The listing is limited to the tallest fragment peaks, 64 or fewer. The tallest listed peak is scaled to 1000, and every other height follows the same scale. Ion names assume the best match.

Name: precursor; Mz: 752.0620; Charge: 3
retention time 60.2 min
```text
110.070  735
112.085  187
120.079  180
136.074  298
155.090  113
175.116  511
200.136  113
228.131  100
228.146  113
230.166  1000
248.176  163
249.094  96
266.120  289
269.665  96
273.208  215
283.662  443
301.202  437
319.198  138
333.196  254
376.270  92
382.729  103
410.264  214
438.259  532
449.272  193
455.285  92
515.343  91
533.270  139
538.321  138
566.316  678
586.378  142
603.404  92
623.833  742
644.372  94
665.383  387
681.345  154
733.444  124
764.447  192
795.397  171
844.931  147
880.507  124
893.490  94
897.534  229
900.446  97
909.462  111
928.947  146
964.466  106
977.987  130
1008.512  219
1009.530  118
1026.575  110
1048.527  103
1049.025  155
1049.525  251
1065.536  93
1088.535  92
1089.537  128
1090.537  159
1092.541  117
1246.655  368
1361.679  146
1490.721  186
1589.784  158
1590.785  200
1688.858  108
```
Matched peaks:
mz,ion
110.070,imm(H)
112.085,imm(R-NH3)
120.079,imm(F)
136.074,imm(Y)
175.116,y1
200.136,internal QV-CO
228.131,internal QV
230.166,cleaved tag
266.120,internal HQ
273.208,a1
283.662,b3++
301.202,b1
333.196,b4++
382.729,b5++
410.264,a2
438.259,b2
449.272,y5++
515.343,y2-NH3
533.270,b8++
538.321,a3
566.316,b3
586.378,y3-NH3
603.404,y3
623.833,y8++
665.383,b4
681.345,y9++
733.444,y4-NH3
764.447,b5
795.397,y11++
844.931,y12++
880.507,y5-NH3
893.490,b6
897.534,y5
900.446,y13-NH3++
1008.512,b7
1026.575,y6
1065.536,b8
1246.655,y8
1361.679,y9
1490.721,y10
1589.784,y11
1590.785,y11 isotope
1688.858,y12
ID: [TMT6plex]-AHQVVEDGYEFFAK[TMT6plex]R [99%]
Modified residues: a TMT 6/10/11-plex tag on the N-terminus and a TMT 6/10/11-plex tag on K14
Calculated monoisotopic mass: 2253.1948 Da
Intensity explained: 81%
Backbone bonds with an ion: 12 of 14
Order taken from the database: A13-K14

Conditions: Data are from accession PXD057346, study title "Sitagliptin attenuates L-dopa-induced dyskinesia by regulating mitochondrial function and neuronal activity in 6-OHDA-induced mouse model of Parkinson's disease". The sample was taken from Mus musculus. The sample: run type: fraction series; material: striatum; mixed conditions: vehicle + L-dopa and sitagliptin + L-dopa; fraction: fraction 05. Peptides were produced with trypsin as the protease. For these measurements the instrument was Orbitrap Exploris 240 and fragmentation was done by HCD.